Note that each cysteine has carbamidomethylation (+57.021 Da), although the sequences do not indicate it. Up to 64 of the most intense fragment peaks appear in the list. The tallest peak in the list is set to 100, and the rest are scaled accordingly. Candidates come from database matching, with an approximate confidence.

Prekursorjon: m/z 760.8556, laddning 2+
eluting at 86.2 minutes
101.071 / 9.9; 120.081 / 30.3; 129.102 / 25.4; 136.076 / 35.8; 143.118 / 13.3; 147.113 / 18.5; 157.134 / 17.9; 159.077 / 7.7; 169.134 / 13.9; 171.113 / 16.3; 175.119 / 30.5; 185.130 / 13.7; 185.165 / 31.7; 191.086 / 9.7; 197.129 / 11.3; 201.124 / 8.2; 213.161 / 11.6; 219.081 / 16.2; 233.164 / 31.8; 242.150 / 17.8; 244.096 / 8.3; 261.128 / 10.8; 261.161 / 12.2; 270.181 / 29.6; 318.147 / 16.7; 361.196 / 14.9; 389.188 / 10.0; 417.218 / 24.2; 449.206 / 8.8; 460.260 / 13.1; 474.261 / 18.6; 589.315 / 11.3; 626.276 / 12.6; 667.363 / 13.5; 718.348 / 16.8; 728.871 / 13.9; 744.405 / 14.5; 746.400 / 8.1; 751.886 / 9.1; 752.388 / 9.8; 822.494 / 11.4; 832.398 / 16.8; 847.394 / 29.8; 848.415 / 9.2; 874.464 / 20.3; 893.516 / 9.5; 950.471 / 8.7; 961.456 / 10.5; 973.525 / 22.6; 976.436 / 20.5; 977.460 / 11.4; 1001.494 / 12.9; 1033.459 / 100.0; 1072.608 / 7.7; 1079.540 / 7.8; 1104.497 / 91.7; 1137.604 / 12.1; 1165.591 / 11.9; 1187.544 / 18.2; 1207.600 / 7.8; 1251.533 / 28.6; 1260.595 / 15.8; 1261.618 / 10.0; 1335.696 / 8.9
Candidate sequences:
1. VGIM[+15.9949]AGEEEDIWR: 0.99
Modified residues: oxidation on M4 | Precursor error: -0.7 ppm | Matched intensity: 40% | Neutral mass: 1519.697 Da
Fragment ions:
175.12  y1
361.20  y2
589.32  y4
718.35  y5
847.39  y6
976.44  y7
1033.46  y8
1104.50  y9
1251.53  y10
626.28  y10²⁺
270.18  b3
417.22  b4
129.10  a2
318.15  internal GIM[+15.9949]
389.19  internal GIM[+15.9949]A

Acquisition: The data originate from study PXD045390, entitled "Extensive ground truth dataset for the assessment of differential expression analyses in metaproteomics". The digest was prepared with trypsin. Setup: Orbitrap Exploris 480, HCD.